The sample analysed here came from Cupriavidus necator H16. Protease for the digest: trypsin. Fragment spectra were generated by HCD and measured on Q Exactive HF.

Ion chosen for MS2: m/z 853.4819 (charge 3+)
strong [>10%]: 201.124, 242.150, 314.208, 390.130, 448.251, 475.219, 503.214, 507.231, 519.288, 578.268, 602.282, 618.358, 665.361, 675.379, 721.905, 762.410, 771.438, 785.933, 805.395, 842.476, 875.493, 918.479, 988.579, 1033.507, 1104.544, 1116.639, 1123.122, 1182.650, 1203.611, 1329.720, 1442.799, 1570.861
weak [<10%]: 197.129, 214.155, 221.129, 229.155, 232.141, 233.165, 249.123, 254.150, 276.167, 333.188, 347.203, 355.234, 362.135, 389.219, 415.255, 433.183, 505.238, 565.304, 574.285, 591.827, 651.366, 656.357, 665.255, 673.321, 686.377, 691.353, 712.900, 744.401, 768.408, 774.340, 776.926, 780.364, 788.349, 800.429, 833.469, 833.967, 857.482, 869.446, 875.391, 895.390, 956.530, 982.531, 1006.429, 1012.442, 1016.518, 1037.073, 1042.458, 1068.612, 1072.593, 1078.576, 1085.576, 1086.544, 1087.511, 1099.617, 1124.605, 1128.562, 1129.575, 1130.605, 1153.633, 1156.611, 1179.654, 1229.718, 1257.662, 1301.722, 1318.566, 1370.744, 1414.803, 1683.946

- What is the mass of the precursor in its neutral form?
  2557.424 Da = 3 × (m/z − 1.00728).

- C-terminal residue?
  Arginine, written R.

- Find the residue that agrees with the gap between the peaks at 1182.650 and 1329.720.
  Subtraction gives 147.070, which matches the residue mass of phenylalanine (F) (147.068).

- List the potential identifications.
  1. SLLTAERPSLNFLQLLSGVATATR | almost certain

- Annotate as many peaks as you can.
  276.17 is y2; 347.20 is y3; 448.25 is y4; 519.29 is y5; 618.36 is y6; 675.38 is y7; 762.41 is y8; 875.49 is y9; 988.58 is y10; 1116.64 is y11; 1229.72 is y12; 1037.07 is y19 2+; 1072.59 is y20 2+; 1123.12 is y21 2+; 1179.65 is y22 2+; 201.12 is b2; 314.21 is b3; 415.26 is b4; 771.44 is b7; 1068.61 is b10; 1182.65 is b11; 591.83 is b11 2+; 1329.72 is b12; 665.36 is b12 2+; 1442.80 is b13; 721.91 is b13 2+; 1570.86 is b14; 785.93 is b14 2+; 1683.95 is b15; 842.48 is b15 2+; 744.40 is y8-H2O; 857.48 is y9-H2O; 1099.62 is y11-NH3; 656.36 is b12-H2O 2+; 712.90 is b13-H2O 2+; 776.93 is b14-H2O 2+; 833.47 is b15-H2O 2+; 833.97 is b15-NH3 2+; 1301.72 is a12; 1414.80 is a13; 214.16 is internal-LQ-CO; 242.15 is internal-LQ; 355.23 is internal-LQL; 389.22 is internal-FLQ

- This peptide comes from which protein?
  Probable nicotinate-nucleotide pyrophosphorylase [carboxylating] (nadC, Q0K7A9), residues 102 to 125.

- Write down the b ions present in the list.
  b2, b3, b4, b7, b10, b11, b12, b13, b14 and b15.